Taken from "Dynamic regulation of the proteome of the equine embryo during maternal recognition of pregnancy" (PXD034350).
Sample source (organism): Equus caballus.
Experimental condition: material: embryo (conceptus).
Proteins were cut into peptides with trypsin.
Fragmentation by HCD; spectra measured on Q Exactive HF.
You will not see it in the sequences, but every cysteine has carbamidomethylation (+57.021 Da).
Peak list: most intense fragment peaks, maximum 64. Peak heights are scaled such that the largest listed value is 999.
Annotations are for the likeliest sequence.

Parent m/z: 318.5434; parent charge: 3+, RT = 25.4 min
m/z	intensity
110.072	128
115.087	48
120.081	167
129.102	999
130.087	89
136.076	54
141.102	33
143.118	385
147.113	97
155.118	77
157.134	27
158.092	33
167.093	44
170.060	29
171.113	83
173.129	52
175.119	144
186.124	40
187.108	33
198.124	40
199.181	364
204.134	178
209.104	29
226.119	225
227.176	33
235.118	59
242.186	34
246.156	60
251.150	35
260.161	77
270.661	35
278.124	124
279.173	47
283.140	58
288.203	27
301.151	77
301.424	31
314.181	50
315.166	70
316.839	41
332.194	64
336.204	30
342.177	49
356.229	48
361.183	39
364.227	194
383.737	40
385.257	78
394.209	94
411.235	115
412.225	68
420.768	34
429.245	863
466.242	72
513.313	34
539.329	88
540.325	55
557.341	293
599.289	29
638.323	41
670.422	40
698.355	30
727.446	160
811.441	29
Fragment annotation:
y1	147.11
y2	204.13
y3	332.19
y4	429.25
y5	557.34
y5²⁺	279.17
y6	670.42
y7	727.45
y7²⁺	364.23
y8²⁺	420.77
b2	227.18
y1-H2O	129.10
y1-NH3	130.09
y2-H2O	186.12
y2-NH3	187.11
y3-H2O	314.18
y3-NH3	315.17
y4-H2O	411.24
y5-NH3²⁺	270.66
a2	199.18
internal-PQG	283.14
Peptide: IIGLKPQGK (0.99)
Elemental formula: C44H80N12O11 | Precursor error: +1.5 ppm | Share of listed intensity explained: 56% | Cleavages seen: 8 of 8 | Neutral mass: 952.608 Da